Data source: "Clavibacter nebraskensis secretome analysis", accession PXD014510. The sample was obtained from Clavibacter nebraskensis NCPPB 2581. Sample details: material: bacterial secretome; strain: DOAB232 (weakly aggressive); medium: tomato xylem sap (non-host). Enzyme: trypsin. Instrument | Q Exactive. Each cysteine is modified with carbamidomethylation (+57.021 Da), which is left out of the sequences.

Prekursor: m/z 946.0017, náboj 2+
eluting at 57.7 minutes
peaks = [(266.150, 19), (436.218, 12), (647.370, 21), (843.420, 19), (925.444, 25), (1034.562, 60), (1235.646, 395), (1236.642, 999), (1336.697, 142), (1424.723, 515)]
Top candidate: ALPSVSTPTLYDTWLAR - 0.60
Observed mass: 1889.989 Da
Peak annotations:
* 1235.646 = y10
* 1336.697 = y11